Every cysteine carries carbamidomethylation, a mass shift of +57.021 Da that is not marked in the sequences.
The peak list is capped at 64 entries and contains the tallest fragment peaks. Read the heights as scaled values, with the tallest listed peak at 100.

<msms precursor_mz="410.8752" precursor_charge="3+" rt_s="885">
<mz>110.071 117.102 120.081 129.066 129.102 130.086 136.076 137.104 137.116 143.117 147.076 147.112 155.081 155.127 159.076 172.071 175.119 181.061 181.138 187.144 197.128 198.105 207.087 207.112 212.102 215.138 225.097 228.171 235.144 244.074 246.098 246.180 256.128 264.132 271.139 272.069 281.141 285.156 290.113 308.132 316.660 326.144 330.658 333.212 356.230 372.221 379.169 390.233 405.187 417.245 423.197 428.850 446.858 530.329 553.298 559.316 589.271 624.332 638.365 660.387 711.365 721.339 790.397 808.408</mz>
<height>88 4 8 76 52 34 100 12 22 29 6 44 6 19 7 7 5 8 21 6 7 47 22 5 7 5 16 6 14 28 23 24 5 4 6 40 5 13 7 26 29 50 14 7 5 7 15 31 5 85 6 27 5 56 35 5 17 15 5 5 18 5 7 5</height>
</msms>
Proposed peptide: HSTPPSAYGSVK (high)
Modified residues: none
Monoisotopic mass: 1229.6041 Da
Error: -0.2 ppm
Share of listed intensity explained: 48%
Residues the ladder does not order: H1-S2
Ions assigned: [(136.076, "immonium Y"), (110.071, "immonium H"), (129.102, "y1-18"), (326.144, "b3"), (147.112, "y1"), (553.298, "y5"), (130.086, "y1-17"), (390.233, "y4"), (308.132, "b3-18"), (246.180, "y2"), (207.087, "b2-18"), (711.365, "y7"), (589.271, "b6-18"), (225.097, "b2"), (624.332, "y6"), (330.658, "b7-18(2+)"), (212.102, "b4(2+)"), (372.221, "y4-18"), (159.076, "SA internal"), (333.212, "y3"), (423.197, "b4"), (228.171, "y2-18"), (405.187, "b4-18"), (256.128, "PSA internal")]

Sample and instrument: Origin (species): Homo sapiens. Sample details: material: primary proximal tubular epithelial cells; method: SILAC spike-in (heavy reference), Q Exactive. The data were collected using HCD fragmentation.